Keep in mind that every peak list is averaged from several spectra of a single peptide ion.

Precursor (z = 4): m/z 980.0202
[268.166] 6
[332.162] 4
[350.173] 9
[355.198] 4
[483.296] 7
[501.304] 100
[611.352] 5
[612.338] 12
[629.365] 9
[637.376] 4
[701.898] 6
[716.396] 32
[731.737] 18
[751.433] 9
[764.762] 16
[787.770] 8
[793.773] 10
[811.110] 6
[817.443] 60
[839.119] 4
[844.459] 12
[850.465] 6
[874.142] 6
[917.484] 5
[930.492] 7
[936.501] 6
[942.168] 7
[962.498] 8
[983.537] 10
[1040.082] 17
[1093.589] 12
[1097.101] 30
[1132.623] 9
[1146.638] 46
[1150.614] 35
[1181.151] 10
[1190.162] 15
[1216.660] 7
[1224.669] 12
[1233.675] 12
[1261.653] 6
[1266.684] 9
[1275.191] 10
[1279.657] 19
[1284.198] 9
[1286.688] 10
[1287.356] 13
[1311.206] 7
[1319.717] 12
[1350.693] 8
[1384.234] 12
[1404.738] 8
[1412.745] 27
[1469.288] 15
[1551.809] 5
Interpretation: MKLQQLRYIVEVVNHNLNVSSTAEGLYTSQPGISK
Confidence in the match: almost certain
Modified residues: none
Calculated mass: 3916.0517 Da
Cleavages seen: 16 of 34
Protein: HTH-type transcriptional regulator CysB (cysB, P0A9F3)
Protein positions: 1-35
Organism: Escherichia coli
Order taken from the database: M1-V10, V13-N16, S29-K35
Fragment ions:
817.44	y8+
1146.64	b19++
1150.61	y11+
716.40	y7+
1097.10	b18++
1412.75	b25++
1279.66	y12+
731.74	b18+++
1040.08	b17++
764.76	b19+++
1190.16	b20++
1469.29	b26++
1093.59	y10+
1384.23	b24++
1224.67	b21-H2O++
1233.68	b21++
1319.72	b23++
793.77	b20+++
1275.19	b22-H2O++
1181.15	b20-H2O++
983.54	b16++
751.43	b12++
1284.20	b22++
962.50	y9-H2O+
1350.69	y13+
1311.21	b23-NH3++
942.17	b25+++
483.30	y5-H2O+
701.90	b11++
268.17	internal-PGI
1261.65	y12-H2O+
355.20	internal-PGIS
637.38	b10++

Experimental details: The sample was obtained from Escherichia coli. MS/MS fragmentation: HCD.